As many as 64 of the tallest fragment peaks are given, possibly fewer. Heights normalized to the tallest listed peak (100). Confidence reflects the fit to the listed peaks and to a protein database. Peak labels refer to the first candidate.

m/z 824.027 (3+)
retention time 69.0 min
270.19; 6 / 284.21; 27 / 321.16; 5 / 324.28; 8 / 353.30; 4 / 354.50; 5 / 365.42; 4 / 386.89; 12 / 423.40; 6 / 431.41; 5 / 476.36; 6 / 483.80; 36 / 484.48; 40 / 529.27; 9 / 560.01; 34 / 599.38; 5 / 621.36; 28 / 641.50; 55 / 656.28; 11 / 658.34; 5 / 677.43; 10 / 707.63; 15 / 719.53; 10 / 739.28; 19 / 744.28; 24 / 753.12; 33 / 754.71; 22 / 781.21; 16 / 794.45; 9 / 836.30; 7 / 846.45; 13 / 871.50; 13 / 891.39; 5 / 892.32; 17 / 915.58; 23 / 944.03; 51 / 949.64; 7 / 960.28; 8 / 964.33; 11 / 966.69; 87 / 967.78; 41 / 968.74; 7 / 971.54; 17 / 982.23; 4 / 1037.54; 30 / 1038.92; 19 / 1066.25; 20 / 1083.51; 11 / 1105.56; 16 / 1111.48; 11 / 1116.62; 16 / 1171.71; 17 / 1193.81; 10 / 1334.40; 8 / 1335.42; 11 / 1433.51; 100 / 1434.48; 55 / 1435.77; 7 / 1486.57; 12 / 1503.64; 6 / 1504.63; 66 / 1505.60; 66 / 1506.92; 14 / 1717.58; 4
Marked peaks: y6 at 641.50 | y6^2+ at 321.16 | y7 at 754.71 | y9 at 966.69 | y9^2+ at 483.80 | y10 at 1037.54 | y12 at 1193.81 | y17^3+ at 599.38 | b8 at 982.23 | b9 at 1083.51 | b12 at 1334.40 | b13 at 1433.51 | b14 at 1504.63 | b14^2+ at 753.12 | b17^2+ at 915.58 | b18^2+ at 944.03 | b21^2+ at 1105.56 | y9-NH3 at 949.64 | b8-H2O at 964.33 | b14-H2O at 1486.57 | y9 13C at 967.78 | b13 13C at 1434.48 | b14 13C at 1505.60
Interpretation: C[+39.9949]GDDEDC[+57.0215]FTGHGVAPDIGPIINK
Chance of being right: 70%
Other candidates: other, probability 30%

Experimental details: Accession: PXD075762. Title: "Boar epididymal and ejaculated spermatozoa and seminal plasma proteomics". The analysed material came from Sus scrofa domesticus. The study characterises the proteomes of boar epididymal spermatozoa, ejaculated spermatozoa and seminal plasma to identify seminal plasma proteins bound to ejaculated sperm. Pooled samples from several boars were separated by SDS-PAGE into 20 gel bands each, and each band was analysed by nanoLC-MS/MS, in technical triplicate for the sperm samples. Conditions of this sample: strain: Pietrain; material: epididymal spermatozoa; health: mature fertile; fraction: gel band 19; extract: SDS extraction, SDS-PAGE in-gel tryptic digest. Proteins were cut into peptides with trypsin. MS/MS on LTQ Orbitrap Velos, fragmentation by CID. Fragment tolerance: 0.5 m/z.